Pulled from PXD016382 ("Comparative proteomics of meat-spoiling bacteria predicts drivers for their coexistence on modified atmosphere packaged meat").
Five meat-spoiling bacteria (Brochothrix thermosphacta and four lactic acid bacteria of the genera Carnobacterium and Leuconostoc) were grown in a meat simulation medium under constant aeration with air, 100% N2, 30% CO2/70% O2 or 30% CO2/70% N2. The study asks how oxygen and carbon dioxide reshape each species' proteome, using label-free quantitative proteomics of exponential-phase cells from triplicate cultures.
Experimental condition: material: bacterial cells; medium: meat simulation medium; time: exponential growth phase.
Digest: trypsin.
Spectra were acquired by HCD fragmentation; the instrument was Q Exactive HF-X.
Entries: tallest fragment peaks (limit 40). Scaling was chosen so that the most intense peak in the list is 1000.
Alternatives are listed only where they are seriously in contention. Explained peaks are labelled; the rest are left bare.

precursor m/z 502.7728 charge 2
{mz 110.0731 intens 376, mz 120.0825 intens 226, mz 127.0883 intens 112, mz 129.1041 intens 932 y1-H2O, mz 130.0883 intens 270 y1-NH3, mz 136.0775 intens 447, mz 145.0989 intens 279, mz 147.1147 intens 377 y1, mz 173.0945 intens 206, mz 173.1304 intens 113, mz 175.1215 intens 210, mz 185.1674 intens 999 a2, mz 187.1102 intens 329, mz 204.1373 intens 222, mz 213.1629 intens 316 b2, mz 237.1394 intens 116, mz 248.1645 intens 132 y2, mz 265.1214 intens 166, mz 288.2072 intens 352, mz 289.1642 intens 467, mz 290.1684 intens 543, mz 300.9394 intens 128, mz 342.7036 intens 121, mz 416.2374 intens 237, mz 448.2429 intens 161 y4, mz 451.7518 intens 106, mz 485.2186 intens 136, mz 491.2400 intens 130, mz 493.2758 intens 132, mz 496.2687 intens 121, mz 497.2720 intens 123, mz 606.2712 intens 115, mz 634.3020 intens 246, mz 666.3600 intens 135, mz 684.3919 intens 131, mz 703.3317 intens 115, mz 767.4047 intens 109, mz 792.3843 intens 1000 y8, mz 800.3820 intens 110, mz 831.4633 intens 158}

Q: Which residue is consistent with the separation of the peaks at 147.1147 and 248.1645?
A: Here the gap is 101.0498, a match for threonine (T) with its residue mass of 101.0477.

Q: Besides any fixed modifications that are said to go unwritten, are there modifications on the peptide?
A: None to report.

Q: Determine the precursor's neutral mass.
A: Using (m/z − 1.00728) × 2, the mass is 1003.531 Da.

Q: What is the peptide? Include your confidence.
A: LVSAADAETK, probability 99%

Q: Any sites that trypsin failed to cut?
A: Zero missed sites.